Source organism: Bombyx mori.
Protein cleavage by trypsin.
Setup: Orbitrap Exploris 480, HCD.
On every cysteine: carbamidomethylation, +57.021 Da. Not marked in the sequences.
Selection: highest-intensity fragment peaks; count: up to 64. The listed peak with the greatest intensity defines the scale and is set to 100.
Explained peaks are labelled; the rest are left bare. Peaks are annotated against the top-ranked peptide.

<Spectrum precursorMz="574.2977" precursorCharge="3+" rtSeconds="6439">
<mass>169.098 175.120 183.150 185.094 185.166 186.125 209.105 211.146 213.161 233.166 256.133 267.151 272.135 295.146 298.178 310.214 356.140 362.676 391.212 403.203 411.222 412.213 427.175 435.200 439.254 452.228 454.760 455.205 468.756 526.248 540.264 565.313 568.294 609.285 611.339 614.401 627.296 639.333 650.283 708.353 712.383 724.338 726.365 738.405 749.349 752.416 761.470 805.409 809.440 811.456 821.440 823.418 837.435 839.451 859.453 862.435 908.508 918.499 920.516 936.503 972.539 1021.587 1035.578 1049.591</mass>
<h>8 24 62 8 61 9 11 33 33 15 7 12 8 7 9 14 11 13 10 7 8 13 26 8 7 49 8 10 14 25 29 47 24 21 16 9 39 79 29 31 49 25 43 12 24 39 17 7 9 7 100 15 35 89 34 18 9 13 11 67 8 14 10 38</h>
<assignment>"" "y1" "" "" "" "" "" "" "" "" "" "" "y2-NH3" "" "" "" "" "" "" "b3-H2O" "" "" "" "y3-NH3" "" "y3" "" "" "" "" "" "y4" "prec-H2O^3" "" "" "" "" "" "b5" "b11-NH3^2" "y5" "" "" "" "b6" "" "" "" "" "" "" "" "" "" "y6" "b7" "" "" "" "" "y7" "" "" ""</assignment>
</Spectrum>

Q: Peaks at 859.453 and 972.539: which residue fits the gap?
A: Gap 113.086: leucine or isoleucine (L/I), residue mass 113.084.

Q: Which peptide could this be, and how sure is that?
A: KYENDVLFFIYNR (very high)

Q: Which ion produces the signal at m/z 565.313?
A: m/z 565.313, ion y4, the last 4 residues (IYNR), charge 1+.

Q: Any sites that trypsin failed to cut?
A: The peptide has 1, after K1.